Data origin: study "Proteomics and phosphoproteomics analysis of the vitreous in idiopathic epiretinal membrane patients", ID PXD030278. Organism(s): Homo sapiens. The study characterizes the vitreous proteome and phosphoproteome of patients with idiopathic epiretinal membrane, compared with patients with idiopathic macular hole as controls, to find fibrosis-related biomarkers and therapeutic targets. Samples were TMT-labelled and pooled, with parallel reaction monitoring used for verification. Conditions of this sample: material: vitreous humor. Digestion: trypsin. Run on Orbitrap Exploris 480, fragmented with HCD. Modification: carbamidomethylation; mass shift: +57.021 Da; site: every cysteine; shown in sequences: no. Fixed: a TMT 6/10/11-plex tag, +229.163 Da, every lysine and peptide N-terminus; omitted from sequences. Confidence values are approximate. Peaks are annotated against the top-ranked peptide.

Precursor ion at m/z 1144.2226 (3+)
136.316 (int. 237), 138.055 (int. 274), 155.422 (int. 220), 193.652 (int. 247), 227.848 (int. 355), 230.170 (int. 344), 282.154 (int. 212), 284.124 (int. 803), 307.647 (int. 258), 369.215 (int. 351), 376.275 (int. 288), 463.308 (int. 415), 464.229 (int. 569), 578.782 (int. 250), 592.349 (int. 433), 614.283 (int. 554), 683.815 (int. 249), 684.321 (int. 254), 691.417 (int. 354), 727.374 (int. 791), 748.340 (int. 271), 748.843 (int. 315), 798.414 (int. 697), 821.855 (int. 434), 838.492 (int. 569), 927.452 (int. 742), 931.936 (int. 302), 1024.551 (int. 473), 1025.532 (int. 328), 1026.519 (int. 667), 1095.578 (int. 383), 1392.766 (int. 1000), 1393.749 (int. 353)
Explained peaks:
376.275,y1 +K
463.308,y2 +S
592.349,y3 +E
691.417,y4 +V
838.492,y5 +F
1024.551,y7 +AD
1095.578,y8 +A
1392.766,y11 +PSL
614.283,b3 +SHC
307.647,b3^2
727.374,b4 +I
798.414,b5 +A
927.452,b6 +E
464.229,b6^2
1026.519,b7 +V
683.815,b10^2 +E(-18.01)ND
748.340,b11^2 +E
821.855,b12^2 +M(+15.99)
284.124,internal PAD
369.215,internal PSLA
230.170,intact tag
684.321,b10^2 iso1
748.843,b11^2 iso1
Leading candidate: SHCIAEVE(-18.01)NDEM(+15.99)PADLPSLAADFVESK (low, 45%); alternatively SHCIAEVEND(-18.01)EM(+15.99)PADLPSLAADFVESK (low, 40%)
Observed mass: 3429.646 Da